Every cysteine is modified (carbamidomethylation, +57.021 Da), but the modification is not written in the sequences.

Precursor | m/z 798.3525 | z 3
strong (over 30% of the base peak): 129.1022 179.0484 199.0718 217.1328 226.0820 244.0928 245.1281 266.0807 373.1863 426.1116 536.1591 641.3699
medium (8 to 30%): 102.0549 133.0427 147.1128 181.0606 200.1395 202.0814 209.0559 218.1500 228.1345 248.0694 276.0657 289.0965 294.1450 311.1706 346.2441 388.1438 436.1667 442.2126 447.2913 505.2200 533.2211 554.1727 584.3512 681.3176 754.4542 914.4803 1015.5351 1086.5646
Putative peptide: ENINSSTGNDCDATCIGHTKAK - very strong, 99%
Molecular formula: C93H153N31O39S2; Mass error: -1.1 ppm; Stretches of unproven order: E1-N2, I3-D10, C11-D12
Interpreted peaks:
| m/z | ion |
|---|---|
| 226.0820 | b2-H2O+ |
| 244.0928 | b2+ |
| 641.3699 | y6+ |
| 129.1022 | y1-H2O+ |
| 218.1500 | y2+ |
| 1086.5646 | y10+ |
| 133.0427 | immonium C(cam) |
| 584.3512 | y5+ |
| 1015.5351 | y9+ |
| 447.2913 | y4+ |
| 102.0549 | a1+ |
| 754.4542 | y7+ |
| 200.1395 | y2-H2O+ |
| 346.2441 | y3+ |
| 681.3176 | y12++ |
| 388.1438 | internal-TGND |
| 914.4803 | y8+ |
| 147.1128 | y1+ |

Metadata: Sample details: run type: standard. The data were collected using HCD fragmentation. Origin: chemical peptide synthesis.